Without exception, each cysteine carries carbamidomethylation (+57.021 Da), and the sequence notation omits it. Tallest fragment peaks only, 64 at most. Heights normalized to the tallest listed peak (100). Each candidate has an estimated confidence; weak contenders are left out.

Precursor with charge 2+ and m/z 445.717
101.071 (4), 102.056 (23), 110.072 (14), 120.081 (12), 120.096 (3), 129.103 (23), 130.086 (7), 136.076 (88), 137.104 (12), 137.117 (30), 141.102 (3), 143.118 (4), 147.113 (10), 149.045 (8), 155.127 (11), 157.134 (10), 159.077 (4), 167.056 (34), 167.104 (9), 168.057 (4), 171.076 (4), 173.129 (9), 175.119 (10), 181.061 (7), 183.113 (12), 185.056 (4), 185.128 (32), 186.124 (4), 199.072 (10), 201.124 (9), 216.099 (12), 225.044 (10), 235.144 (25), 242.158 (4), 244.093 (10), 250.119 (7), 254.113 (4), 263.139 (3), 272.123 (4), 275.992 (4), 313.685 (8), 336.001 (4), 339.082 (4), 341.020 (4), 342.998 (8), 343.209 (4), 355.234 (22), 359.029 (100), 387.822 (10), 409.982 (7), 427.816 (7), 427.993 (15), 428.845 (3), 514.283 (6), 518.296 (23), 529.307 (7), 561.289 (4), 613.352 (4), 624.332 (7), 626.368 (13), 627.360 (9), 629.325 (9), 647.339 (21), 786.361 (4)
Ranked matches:
1. NEEYGLR(+10) - good, 95%
Modified residues: a heavy SILAC label on R7 | Elemental formula: C31[13C]6H57N7[15N]4O14 | Calculated mass: 889.4169 Da | Matched intensity: 30% | Neutral mass: 889.419 Da | Residues whose order the peaks leave open: N1-E2, G5-L6
Peaks accounted for: 185.128: y1+ | 355.234: y3+ | 518.296: y4+ | 647.339: y5+ | 244.093: b2+ | 629.325: y5-H2O+ | 216.099: a2+ | 102.056: imm. E | 136.076: imm. Y

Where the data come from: The study looks for host proteins near annexin A3 (ANXA3) in hepatitis C virus-infected hepatoma cells, using BioID2 proximity labeling with SILAC quantification. ANXA3-BioID2 or BioID2-only cells, HCV-infected or uninfected, were biotin-labeled. Sample details: organism: Homo sapiens; hepatitis C virus; strain: Huh7.5; material: cell lysate streptavidin pull-down; extract: biotinylated proteins, streptavidin enrichment, in-gel trypsin digest. enzyme=trypsin. Instrument used: Q Exactive. Fragmentation used: HCD.